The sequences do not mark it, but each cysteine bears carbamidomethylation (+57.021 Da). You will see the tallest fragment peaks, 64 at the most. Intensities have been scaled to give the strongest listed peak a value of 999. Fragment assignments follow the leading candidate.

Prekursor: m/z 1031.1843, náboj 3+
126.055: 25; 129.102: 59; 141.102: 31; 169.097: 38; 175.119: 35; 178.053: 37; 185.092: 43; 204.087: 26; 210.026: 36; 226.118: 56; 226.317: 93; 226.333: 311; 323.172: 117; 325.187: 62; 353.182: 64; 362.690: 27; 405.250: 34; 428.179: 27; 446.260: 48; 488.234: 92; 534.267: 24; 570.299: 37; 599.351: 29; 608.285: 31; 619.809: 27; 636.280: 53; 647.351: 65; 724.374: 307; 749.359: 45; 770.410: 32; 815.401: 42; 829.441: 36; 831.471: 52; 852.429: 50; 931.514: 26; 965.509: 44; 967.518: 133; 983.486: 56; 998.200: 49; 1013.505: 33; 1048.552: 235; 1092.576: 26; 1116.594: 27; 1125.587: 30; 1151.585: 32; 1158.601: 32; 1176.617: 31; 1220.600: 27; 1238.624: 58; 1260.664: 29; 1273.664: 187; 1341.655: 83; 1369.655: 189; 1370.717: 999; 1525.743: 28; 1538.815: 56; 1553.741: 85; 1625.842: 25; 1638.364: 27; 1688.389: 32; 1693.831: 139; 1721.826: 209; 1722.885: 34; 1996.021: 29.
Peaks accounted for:
y14+ 1370.717
y8+ 724.374
y11+ 1048.552
b18+ 1721.826
b14+ 1369.655
y13+ 1273.664
a18+ 1693.831
int. PPQ 323.172
b16+ 1553.741
a14+ 1341.655
int. PPQPVQ 647.351
int. PSPA 353.182
int. QPV 325.187
b13+ 1238.624
b10+ 983.486
y16+ 1538.815
int. PQ 226.118
y9+ 852.429
int. PS 185.092
b8+ 815.401
int. PA 169.097
y6+ 570.299
y1+ 175.119
y18+ 1722.885
b21-H2O++ 1013.505
y12-H2O+ 1158.601
b12+ 1151.585
int. PA-CO 141.102
y12+ 1176.617
a16+ 1525.743
b13++ 619.809
b13-H2O+ 1220.600
y8++ 362.690
y17+ 1625.842
Assignment: AN[Deamidated]SVQASRPAPASMPSPAPPQPVQPGPPGGSR 80%; ANSVQ[Deamidated]ASRPAPASMPSPAPPQPVQPGPPGGSR 15%
These differ only in where the modification sits.
Source protein: Rabphilin-3A (Rph3a, P47709) | Position in protein: 272-303 | Organism: Rattus norvegicus | Precursor neutral mass: 3090.531 Da

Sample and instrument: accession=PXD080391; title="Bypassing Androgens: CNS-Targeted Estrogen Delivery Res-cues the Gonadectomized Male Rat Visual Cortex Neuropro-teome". This one is from Rattus norvegicus. Visual cortex homogenized in 8 M urea, reduced, alkylated, trypsin digested, C18 cleanup; nanoLC on PepMap Neo C18 with Orbitrap Exploris 480, positive mode, DDA (90 min gradient) and DIA (60 min, variable 8 m/z windows). Sample details: strain: Brown Norway; material: visual cortex. The protein sample was treated with trypsin for digestion. The instrument used was Orbitrap Exploris 480.